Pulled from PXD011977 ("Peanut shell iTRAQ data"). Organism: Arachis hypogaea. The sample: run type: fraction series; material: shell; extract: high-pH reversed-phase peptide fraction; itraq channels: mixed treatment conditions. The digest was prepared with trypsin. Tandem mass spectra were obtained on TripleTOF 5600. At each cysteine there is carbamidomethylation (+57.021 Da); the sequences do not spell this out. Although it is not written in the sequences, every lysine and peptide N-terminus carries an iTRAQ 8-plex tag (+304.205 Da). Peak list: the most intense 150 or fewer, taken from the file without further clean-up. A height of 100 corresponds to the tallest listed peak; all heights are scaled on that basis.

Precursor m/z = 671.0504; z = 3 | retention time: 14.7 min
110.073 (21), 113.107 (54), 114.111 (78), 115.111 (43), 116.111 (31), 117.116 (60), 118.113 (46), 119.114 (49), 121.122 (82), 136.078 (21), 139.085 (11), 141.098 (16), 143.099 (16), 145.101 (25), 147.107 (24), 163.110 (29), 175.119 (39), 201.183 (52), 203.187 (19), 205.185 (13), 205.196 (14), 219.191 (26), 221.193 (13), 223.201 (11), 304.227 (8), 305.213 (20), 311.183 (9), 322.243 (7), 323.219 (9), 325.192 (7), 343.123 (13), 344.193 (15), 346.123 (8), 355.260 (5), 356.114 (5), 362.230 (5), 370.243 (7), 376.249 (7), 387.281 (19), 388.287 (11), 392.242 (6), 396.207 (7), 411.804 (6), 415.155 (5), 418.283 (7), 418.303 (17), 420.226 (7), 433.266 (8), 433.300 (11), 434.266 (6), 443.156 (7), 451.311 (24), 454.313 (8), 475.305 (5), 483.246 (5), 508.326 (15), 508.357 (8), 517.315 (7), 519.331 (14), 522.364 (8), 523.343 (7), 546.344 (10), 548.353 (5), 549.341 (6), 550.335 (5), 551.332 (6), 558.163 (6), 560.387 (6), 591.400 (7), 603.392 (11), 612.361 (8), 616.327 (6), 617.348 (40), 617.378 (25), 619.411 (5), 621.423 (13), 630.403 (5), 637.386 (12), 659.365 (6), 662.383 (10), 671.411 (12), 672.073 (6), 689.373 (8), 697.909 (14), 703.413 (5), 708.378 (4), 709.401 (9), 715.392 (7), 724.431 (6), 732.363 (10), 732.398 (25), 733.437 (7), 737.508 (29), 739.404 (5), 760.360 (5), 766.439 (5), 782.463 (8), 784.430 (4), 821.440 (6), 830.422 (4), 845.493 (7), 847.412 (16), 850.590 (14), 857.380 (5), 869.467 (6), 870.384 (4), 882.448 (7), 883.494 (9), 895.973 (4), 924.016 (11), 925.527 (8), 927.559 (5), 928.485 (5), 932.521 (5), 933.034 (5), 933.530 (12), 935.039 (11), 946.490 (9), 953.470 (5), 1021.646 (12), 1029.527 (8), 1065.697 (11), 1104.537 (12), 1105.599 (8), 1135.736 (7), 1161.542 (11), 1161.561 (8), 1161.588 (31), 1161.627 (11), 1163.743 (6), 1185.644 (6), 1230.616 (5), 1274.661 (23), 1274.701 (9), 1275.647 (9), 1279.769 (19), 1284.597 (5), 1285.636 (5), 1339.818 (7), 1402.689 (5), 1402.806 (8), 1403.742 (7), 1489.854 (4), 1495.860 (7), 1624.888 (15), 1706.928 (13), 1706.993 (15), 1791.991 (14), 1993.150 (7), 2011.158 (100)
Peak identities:
175.119: y1
732.398: y6
847.412: y7
946.490: y8
1104.537: y10
1161.588: y11
1274.661: y12
737.508: b1
850.590: b2
454.313: b3 2+
1065.697: b5
1279.769: b7
697.909: b8 2+
1495.860: b9
1624.888: b10
370.243: y3-NH3
928.485: y8-H2O
1029.527: y9-H2O
2011.158: parent
346.123: int. DTE
305.213: cleaved tag
113.107: reporter
114.111: reporter
115.111: reporter
116.111: reporter
117.116: reporter
118.113: reporter
119.114: reporter
121.122: reporter
Leading candidate: KLGGTVDDTELVR
Probability: 0.99
Elemental formula: C73[13C]14H151N23[15N]2O28 | Monoisotopic mass: 2010.1571 Da | Error: -13.8 ppm | Bond coverage: 10 of 12 | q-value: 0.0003